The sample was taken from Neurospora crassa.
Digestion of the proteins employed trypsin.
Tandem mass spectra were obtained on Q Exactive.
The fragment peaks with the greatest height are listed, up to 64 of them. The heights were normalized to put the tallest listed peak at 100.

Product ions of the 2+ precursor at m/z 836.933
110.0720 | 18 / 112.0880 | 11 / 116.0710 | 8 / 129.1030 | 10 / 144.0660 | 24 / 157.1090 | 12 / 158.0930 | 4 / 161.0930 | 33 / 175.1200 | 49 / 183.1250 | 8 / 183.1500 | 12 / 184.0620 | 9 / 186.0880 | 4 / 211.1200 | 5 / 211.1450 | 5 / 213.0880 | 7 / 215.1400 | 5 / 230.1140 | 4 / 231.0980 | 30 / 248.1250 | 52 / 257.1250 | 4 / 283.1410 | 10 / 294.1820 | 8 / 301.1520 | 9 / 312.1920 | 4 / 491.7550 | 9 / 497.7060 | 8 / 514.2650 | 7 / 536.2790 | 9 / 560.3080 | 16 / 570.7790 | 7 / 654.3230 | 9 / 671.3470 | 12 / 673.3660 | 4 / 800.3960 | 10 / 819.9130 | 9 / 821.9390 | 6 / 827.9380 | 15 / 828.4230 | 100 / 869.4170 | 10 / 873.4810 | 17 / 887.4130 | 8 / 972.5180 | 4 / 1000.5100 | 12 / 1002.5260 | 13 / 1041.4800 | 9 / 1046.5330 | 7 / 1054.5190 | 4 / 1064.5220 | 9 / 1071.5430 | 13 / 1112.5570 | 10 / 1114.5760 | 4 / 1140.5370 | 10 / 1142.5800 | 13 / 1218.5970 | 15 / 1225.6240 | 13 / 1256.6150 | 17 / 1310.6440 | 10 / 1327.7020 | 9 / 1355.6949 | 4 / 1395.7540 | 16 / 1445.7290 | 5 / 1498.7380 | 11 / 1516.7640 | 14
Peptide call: RANLSEESLAANVE[Methyl]R, probability 90%
Chemical formula: C68H117N23O26 | Order not shown by the fragments: N3-L4, S5-E6
Identified fragments: 828.4230 p-NH3^2, 175.1200 y1, 873.4810 y8, 1256.6150 b12, 827.9380 p-H2O^2, 1218.5970 y11, 1516.7640 y14, 1142.5800 b11, 1002.5260 y9, 1071.5430 b10, 1000.5100 b9, 671.3470 b6, 157.1090 y1-H2O, 112.0880 immonium R-NH3, 1498.7380 b14, 800.3960 b7, 869.4170 b8-H2O, 491.7550 b9-H2O^2, 1327.7020 a13, 536.2790 b10^2, 654.3230 b6-NH3, 301.1520 y2-NH3, 887.4130 b8, 514.2650 y4-NH3, 211.1200 b2-NH3, 1445.7290 y13, 186.0880 int. AN, 158.0930 y1-NH3, 1054.5190 b10-NH3, 673.3660 y6, 972.5180 a9, 257.1250 int. AAN, 1355.6949 b13